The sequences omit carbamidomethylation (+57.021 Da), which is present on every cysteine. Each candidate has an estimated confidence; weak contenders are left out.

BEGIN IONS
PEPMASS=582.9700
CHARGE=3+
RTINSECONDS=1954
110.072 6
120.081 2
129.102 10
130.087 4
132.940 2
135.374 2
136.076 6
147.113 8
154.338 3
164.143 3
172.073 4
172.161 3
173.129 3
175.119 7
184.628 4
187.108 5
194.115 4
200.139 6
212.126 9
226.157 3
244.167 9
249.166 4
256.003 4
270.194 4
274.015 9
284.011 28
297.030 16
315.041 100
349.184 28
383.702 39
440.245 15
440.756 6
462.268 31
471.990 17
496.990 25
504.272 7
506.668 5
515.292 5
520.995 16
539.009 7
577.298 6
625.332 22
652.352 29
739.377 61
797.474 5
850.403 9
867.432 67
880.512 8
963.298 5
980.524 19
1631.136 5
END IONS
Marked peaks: 867.432 y7; 739.377 y6; 383.702 b7^2+; 462.268 y4; 652.352 b6; 349.184 y3; 625.332 y5; 980.524 y8; 440.245 b8^2+; 850.403 y7-17; 175.119 y1; 504.272 b9^2+; 110.072 imm. H; 136.076 imm. Y; 515.292 b5; 270.194 b2
Top candidate: LRASSHNLQNYISSR with an M+1 precursor
Match confidence: 90%
Calculated mass: 1744.8969 Da | Neutral mass: 1745.888 Da (M+1 peak) | Residues whose order the peaks leave open: L1-R2, A3-S5

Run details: The sample under study is from Homo sapiens. Digested with trypsin. Fragment ions were generated by HCD.